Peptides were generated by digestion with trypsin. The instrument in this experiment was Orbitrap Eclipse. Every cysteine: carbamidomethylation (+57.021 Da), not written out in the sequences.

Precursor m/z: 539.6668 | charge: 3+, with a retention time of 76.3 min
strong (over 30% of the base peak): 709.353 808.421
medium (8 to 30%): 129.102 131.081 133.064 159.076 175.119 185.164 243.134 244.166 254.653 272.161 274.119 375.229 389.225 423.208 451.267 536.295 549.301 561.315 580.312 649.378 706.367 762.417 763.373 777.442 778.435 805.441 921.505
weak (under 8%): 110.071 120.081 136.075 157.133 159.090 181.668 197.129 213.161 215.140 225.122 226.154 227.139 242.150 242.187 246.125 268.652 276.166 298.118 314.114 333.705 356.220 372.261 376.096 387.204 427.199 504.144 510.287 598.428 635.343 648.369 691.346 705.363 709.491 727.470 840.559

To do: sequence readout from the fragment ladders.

The precursor at m/z 539.6668, charge 3+, has a neutral mass of 1615.979 Da.

y ladder from the C-terminus, baseline water + proton = 19.018:
y2 244.166: +225.148 = a gap consistent with K + P
y3 372.261: +128.095 = K
y5 598.428: +226.167 = tentatively L/I + L/I
y6 727.470: +129.042 = E
y7 840.559: +113.089 = L/I
Beyond the last y ion, up to the whole peptide (MH+): 776.43 = an unassigned stretch

b series | from N-terminus | start H+ (1.007):
b ion 423.208: +422.201 = an unassigned stretch
b ion 536.295: +113.087 = L/I
b ion 649.378: +113.083 = L/I
b ion 777.442: +128.064 = Q

These singly charged ions give only part of the sequence: {422.201}LLQLE{226.167}K{225.148}. L stands for leucine or isoleucine, which have the same mass.

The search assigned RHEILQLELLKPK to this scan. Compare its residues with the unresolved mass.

422.201 = RHE (calculated 422.203)
226.167 = LL (calculated 226.168)
225.148 = PK (calculated 225.148)
The peptide's calculated mass is 1615.977 Da.

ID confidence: 0.99
Peak assignments: Imm-H (110.071), y1-H2O (129.102), y2-H2O (226.154), y2-NH3 (227.139), y2 (244.166), b4++ (268.652), y3 (372.261), b6++ (389.225), b3 (423.208), b8++ (510.287), b4 (536.295), y5 (598.428), b5 (649.378), y6 (727.470), b6 (777.442), y7 (840.559)
Likely co-fragmented peptide: SALVEEYLR, 2+, precursor 540.29. Ions: b2 (159.076), y1 (175.119), b3 (272.161), y3 (451.267), y4 (580.312), y5 (709.353), y6 (808.421), y7 (921.505)